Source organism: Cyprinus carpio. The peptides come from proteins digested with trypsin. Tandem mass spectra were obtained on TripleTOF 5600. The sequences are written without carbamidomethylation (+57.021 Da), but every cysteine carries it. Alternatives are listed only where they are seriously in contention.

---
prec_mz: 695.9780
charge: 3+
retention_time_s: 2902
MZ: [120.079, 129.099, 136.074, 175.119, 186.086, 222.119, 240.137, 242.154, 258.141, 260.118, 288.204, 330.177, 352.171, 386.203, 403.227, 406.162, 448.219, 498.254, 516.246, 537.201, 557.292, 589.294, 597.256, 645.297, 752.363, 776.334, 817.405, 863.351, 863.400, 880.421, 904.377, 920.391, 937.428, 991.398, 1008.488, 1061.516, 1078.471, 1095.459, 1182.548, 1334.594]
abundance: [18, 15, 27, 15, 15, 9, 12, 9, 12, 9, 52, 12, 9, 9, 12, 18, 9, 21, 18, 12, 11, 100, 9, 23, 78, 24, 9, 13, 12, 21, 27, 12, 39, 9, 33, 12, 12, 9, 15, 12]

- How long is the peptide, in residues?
  Its length is 18 residues.

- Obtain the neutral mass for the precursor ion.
  Result 2084.912 Da; calc: (m/z − 1.00728) × 3.

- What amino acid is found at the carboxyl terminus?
  Arginine [R].

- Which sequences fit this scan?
  #1 (pyro)-QKFEEMQSSAGQYGEDLR, probability 99%

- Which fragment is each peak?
  * 120.079 = immonium F
* 136.074 = immonium Y
* 175.119 = y1
* 240.137 = b2
* 288.204 = y2
* 386.203 = y3-NH3
* 403.227 = y3
* 406.162 = int FEE
* 516.246 = b4
* 537.201 = int FEEM
* 589.294 = y5
* 645.297 = b5
* 752.363 = y6
* 776.334 = b6
* 863.400 = y7-NH3
* 880.421 = y7
* 904.377 = b7
* 937.428 = y8
* 1008.488 = y9
* 1078.471 = b9
* 1182.548 = y11
* 1334.594 = b12